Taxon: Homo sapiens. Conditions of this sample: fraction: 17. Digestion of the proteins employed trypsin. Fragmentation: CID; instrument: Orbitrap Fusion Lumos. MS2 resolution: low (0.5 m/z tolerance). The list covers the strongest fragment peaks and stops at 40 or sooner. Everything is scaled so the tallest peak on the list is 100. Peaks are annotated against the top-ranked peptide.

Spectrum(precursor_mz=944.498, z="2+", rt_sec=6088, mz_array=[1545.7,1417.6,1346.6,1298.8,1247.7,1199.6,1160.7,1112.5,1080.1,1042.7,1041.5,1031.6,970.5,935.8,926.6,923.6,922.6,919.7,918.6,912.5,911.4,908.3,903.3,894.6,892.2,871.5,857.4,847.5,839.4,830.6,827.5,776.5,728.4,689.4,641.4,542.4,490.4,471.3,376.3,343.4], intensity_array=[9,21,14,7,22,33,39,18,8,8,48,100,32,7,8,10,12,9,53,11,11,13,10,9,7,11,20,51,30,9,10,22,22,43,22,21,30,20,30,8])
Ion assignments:
1031.6: b(8)
918.6: b(7)
847.5: b(6)
1041.5: y(7)
689.4: b(4)
1160.7: b(9)
1199.6: y(9)
970.5: y(6)
376.3: y(1)
490.4: y(2)
839.4: y(5)-H2O
776.5: b(5)
728.4: y(4)
1247.7: b(10)
641.4: y(3)
542.4: b(3)
1417.6: y(11)
857.4: y(5)
471.3: b(2)
1112.5: y(8)
1346.6: y(10)
1545.7: y(12)
919.7: b(7) iso1
343.4: b(1)
Best match: [+229.1629]-LQAFSAAIESC[+47.9847]NK[+229.1629] (0.90)
Calculated monoisotopic mass: 1886.9814 Da; Share of listed intensity explained: 83%; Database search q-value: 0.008; Residues the ladder does not order: none